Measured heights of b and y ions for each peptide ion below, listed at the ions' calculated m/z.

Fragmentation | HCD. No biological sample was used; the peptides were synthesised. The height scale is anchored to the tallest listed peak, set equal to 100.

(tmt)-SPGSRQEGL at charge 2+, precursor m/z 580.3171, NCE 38
```text
(132.102 : 12) [y1]
(189.123 : 20) [y2]
(317.202 : 89) [b1]
(357.708 : 39) [b5++]
(421.738 : 11) [b6++]
(422.220 : 9) [y8++]
(446.225 : 3) [y4]
(471.276 : 20) [b3]
(486.259 : 53) [b7++]
(514.770 : 13) [b8++]
(558.308 : 25) [b4]
(714.410 : 6) [b5]
(746.379 : 9) [y7]
(843.432 : 100) [y8]
```

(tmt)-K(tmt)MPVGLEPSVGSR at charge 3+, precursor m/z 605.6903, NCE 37
```text
(175.119 : 28) [y1]
(262.151 : 3) [y2]
(294.218 : 39) [b1++]
(301.666 : 8) [y6++]
(319.172 : 9) [y3]
(359.738 : 59) [b2++]
(408.264 : 13) [b3++]
(418.241 : 7) [y4]
(457.799 : 33) [b4++]
(486.309 : 51) [b5++]
(505.273 : 10) [y5]
(542.851 : 35) [b6++]
(549.301 : 1) [y11++]
(587.428 : 20) [b1]
(602.326 : 100) [y6]
(607.373 : 71) [b7++]
(655.899 : 8) [b8++]
(699.415 : 17) [b9++]
(718.469 : 13) [b2]
(731.368 : 14) [y7]
(748.949 : 2) [b10++]
(777.460 : 4) [b11++]
(820.976 : 7) [b12++]
(844.452 : 10) [y8]
(901.474 : 41) [y9]
(914.590 : 3) [b4]
(971.611 : 6) [b5]
(1000.542 : 9) [y10]
(1084.695 : 4) [b6]
(1097.595 : 35) [y11]
(1213.738 : 6) [b7]
(1228.635 : 9) [y12]
```

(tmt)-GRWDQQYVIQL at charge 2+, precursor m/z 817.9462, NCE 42
```text
(132.102 : 7) [y1]
(260.160 : 7) [y2]
(436.732 : 21) [b5++]
(443.293 : 9) [b2]
(500.762 : 100) [b6++]
(582.293 : 84) [b7++]
(629.372 : 5) [b3]
(631.828 : 35) [b8++]
(688.370 : 8) [b9++]
(744.399 : 38) [b4]
(872.458 : 13) [b5]
(1000.516 : 21) [b6]
(1163.579 : 17) [b7]
(1262.648 : 11) [b8]
```

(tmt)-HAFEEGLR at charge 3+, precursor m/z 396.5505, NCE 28
```text
(175.119 : 23) [y1]
(184.118 : 25) [b1++]
(219.637 : 23) [b2++]
(288.203 : 4) [y2]
(293.171 : 14) [b3++]
(345.224 : 51) [y3]
(357.692 : 23) [b4++]
(367.229 : 92) [b1]
(375.693 : 3) [y6++]
(422.214 : 4) [b5++]
(438.266 : 100) [b2]
(450.724 : 2) [b6++]
(474.267 : 55) [y4]
(603.310 : 54) [y5]
(714.377 : 5) [b4]
(750.378 : 12) [y6]
(821.415 : 2) [y7]
```

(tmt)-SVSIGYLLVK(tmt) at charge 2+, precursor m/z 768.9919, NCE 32
```text
(317.202 : 39) [b1]
(376.276 : 100) [y1]
(416.271 : 52) [b2]
(475.344 : 50) [y2]
(503.303 : 57) [b3]
(588.428 : 52) [y3]
(616.387 : 49) [b4]
(673.408 : 36) [b5]
(701.512 : 37) [y4]
(836.472 : 50) [b6]
(864.576 : 20) [y5]
(921.597 : 83) [y6]
(949.556 : 55) [b7]
(1034.681 : 23) [y7]
(1062.640 : 50) [b8]
(1121.713 : 49) [y8]
(1161.708 : 41) [b9]
(1220.782 : 17) [y9]
```

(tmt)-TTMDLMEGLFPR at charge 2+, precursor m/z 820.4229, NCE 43
```text
(175.119 : 33) [y1]
(272.172 : 54) [y2]
(331.218 : 36) [b1]
(419.240 : 15) [y3]
(432.266 : 23) [b2]
(532.324 : 5) [y4]
(563.306 : 10) [b3]
(589.346 : 60) [y5]
(678.333 : 100) [b4]
(718.388 : 7) [y6]
(791.417 : 54) [b5]
(849.429 : 8) [y7]
(922.458 : 19) [b6]
(962.513 : 45) [y8]
(1051.500 : 12) [b7]
(1077.540 : 7) [y9]
(1108.522 : 27) [b8]
(1208.580 : 4) [y10]
(1221.606 : 4) [b9]
(1309.628 : 5) [y11]
```

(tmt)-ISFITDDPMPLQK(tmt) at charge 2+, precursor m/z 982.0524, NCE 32
```text
(343.254 : 34) [b1]
(376.276 : 35) [y1]
(430.286 : 21) [b2]
(504.334 : 19) [y2]
(577.355 : 29) [b3]
(617.418 : 2) [y3]
(690.439 : 31) [b4]
(714.471 : 69) [y4]
(791.486 : 9) [b5]
(845.512 : 5) [y5]
(906.513 : 36) [b6]
(942.564 : 100) [y6]
(1021.540 : 85) [b7]
(1057.591 : 24) [y7]
(1118.593 : 4) [b8]
(1172.618 : 8) [y8]
(1249.634 : 17) [b9]
(1273.666 : 19) [y9]
(1386.750 : 7) [y10]
(1459.770 : 3) [b11]
(1533.818 : 4) [y11]
(1587.829 : 3) [b12]
(1620.850 : 10) [y12]
```

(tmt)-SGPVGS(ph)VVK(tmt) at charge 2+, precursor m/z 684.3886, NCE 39
```text
(317.202 : 43) [b1]
(374.224 : 40) [b2]
(376.276 : 100) [y1]
(471.276 : 9) [b3]
(475.344 : 32) [y2]
(570.345 : 28) [b4]
(574.413 : 17) [y3]
(627.366 : 16) [b5]
```

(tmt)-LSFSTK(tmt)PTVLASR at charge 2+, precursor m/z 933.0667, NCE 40
```text
(175.119 : 86) [y1]
(262.151 : 16) [y2]
(333.188 : 19) [y3]
(343.254 : 100) [b1]
(430.286 : 75) [b2]
(446.272 : 24) [y4]
(545.341 : 14) [y5]
(550.853 : 7) [y8++]
(561.850 : 31) [b6++]
(577.355 : 32) [b3]
(601.377 : 6) [y9++]
(644.893 : 7) [y10++]
(646.388 : 11) [y6]
(660.900 : 34) [b8++]
(664.387 : 32) [b4]
(710.434 : 40) [b9++]
(718.427 : 12) [y11++]
(743.441 : 86) [y7]
(761.943 : 11) [y12++]
(765.434 : 22) [b5]
(766.976 : 31) [b10++]
(802.495 : 18) [b11++]
(846.011 : 9) [b12++]
(1100.699 : 21) [y8]
(1122.692 : 25) [b6]
(1201.747 : 21) [y9]
(1288.779 : 35) [y10]
(1419.861 : 9) [b9]
(1435.847 : 21) [y11]
(1522.879 : 57) [y12]
```

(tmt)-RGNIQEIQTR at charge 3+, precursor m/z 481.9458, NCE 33
```text
(175.119 : 80) [y1]
(276.167 : 20) [y2]
(279.172 : 30) [b3++]
(399.743 : 50) [b5++]
(404.225 : 30) [y3]
(464.264 : 100) [b6++]
(517.309 : 50) [y4]
(520.806 : 40) [b7++]
(584.835 : 40) [b8++]
(646.352 : 70) [y5]
(774.410 : 40) [y6]
(927.521 : 10) [b6]
```

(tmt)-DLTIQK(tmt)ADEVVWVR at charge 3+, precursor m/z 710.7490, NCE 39
```text
(175.119 : 100) [y1]
(274.187 : 12) [y2]
(345.197 : 61) [b1]
(458.281 : 21) [b2]
(460.267 : 12) [y3]
(559.329 : 36) [b3]
(579.368 : 12) [b6++]
(614.887 : 9) [b7++]
(658.404 : 12) [y5]
(665.888 : 3) [y9++]
(672.413 : 55) [b4]
(729.917 : 6) [y10++]
(736.922 : 36) [b9++]
(786.459 : 33) [y11++]
(787.446 : 55) [y6]
(800.472 : 9) [b5]
(835.990 : 21) [b11++]
(836.983 : 21) [y12++]
(893.525 : 6) [y13++]
(902.473 : 6) [y7]
(973.510 : 9) [y8]
(978.564 : 9) [b13++]
```

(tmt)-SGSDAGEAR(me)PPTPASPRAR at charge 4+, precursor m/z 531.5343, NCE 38
```text
(175.119 : 14) [y1]
(246.156 : 5) [y2]
(250.159 : 9) [y4++]
(293.675 : 6) [y5++]
(317.202 : 7) [b1]
(350.533 : 10) [y10+++]
(377.720 : 28) [y7++]
(430.918 : 94) [y12+++]
(461.256 : 6) [b3]
(476.770 : 16) [y9++]
(516.618 : 59) [y15+++]
(525.296 : 100) [y10++]
(537.773 : 22) [b9++]
(576.283 : 72) [b4]
(586.342 : 6) [y5]
(602.978 : 12) [y18+++]
(647.320 : 13) [b5]
(650.339 : 7) [b18+++]
(685.349 : 43) [b12++]
(704.341 : 22) [b6]
(738.905 : 16) [y14++]
(754.432 : 12) [y7]
(769.394 : 8) [b14++]
(774.424 : 11) [y15++]
(833.384 : 47) [b7]
(903.964 : 6) [y18++]
```